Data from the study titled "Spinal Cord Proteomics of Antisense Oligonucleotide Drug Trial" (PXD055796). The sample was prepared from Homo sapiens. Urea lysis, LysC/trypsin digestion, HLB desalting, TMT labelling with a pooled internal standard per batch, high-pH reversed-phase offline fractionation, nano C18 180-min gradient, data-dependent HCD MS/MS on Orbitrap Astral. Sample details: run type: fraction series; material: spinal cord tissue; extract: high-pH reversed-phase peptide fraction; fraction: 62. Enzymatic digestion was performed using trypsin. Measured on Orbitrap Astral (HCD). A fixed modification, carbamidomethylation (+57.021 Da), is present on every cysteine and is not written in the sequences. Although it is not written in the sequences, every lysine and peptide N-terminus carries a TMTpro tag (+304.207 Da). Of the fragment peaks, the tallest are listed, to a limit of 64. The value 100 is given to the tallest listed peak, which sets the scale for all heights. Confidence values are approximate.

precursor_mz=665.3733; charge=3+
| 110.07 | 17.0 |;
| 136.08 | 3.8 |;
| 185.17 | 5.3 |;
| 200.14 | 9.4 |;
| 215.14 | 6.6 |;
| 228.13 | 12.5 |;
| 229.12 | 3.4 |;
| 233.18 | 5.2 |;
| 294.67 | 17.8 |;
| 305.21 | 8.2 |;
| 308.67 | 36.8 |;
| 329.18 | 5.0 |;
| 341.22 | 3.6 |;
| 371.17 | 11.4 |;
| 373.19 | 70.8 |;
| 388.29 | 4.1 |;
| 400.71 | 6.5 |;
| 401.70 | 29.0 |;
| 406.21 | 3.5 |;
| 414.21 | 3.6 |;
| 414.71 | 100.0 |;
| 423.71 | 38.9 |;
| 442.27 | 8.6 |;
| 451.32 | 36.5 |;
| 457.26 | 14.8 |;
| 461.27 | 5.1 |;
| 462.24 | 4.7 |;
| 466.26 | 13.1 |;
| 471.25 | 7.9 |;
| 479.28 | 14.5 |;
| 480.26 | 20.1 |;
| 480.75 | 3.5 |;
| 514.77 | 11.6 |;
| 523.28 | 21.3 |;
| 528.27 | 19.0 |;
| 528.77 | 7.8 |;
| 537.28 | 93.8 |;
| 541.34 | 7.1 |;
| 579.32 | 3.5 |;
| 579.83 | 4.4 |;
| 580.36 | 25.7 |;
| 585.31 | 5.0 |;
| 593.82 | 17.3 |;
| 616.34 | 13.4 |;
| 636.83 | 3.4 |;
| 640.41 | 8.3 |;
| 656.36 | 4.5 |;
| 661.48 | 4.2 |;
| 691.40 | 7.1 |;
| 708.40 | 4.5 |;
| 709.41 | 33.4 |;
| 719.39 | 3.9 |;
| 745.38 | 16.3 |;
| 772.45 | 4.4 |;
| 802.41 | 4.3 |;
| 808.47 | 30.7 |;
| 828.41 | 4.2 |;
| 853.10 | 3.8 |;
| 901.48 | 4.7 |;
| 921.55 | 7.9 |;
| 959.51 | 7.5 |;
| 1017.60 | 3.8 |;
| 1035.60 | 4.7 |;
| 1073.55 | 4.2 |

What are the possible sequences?
#1 SSHETLNIVEEK: 99%

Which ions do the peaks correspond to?
imm H 110.07
int. LN-CO 200.14
int. TL 215.14
int. LN 228.13
int. VE 229.12
intact tag 305.21
b(3)^2 308.67
int. TLN 329.18
int. LNI 341.22
b(4)^2 373.19
b(5)-H2O^2 414.71
b(5)^2 423.71
y(1) 451.32
b(2)-H2O 461.27
b(6)-H2O^2 471.25
b(2) 479.28
b(6)^2 480.26
b(7)-H2O^2 528.27
b(7)-NH3^2 528.77
b(7)^2 537.28
y(2) 580.36
b(8)-NH3^2 585.31
b(8)^2 593.82
b(3) 616.34
y(3)-H2O 691.40
y(3) 709.41
b(4) 745.38
y(4) 808.47
b(5)-H2O 828.41
y(5) 921.55
b(6) 959.51
y(6)-H2O 1017.60
y(6) 1035.60
b(7) 1073.55

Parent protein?
Band 4.1-like protein 2 (EPB41L2, O43491), residues 682 to 693.

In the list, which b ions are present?
b2, b3, b4, b5, b6, b7 and b8.

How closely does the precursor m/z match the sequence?
The error is +0.2 ppm, given a calculated m/z of 665.3732.